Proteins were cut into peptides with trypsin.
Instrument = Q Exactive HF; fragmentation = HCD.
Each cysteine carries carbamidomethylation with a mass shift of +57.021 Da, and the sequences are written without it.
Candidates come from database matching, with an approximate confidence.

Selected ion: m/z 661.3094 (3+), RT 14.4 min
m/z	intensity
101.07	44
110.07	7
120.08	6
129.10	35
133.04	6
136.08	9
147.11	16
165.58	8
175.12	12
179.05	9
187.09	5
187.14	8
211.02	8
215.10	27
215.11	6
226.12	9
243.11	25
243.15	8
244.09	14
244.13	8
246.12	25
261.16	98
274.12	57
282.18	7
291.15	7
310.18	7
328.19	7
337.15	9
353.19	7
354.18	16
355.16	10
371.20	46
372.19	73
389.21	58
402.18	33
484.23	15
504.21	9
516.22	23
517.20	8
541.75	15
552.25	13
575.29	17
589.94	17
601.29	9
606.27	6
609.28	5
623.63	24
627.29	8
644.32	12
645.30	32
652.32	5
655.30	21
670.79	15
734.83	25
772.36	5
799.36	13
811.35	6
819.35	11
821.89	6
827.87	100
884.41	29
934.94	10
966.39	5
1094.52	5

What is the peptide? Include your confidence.
[+42.0106]-ATLGEKEEDRGSSSSSGSR - secure, 99%

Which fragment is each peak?
| m/z | ion |
|---|---|
| 827.87 | y16++ |
| 884.41 | y17++ |
| 215.10 | b2 |
| 734.83 | y14++ |
| 623.63 | y18+++ |
| 655.30 | parent-H2O+++ |
| 589.94 | y17+++ |
| 670.79 | y13++ |
| 541.75 | y11++ |
| 484.23 | y10++ |
| 552.25 | y16+++ |
| 799.36 | y15++ |
| 175.12 | y1 |
| 819.35 | y16-NH3++ |
| 934.94 | y18++ |
| 328.19 | b3 |
| 310.18 | b3-H2O |
| 811.35 | y9 |
| 606.27 | y12++ |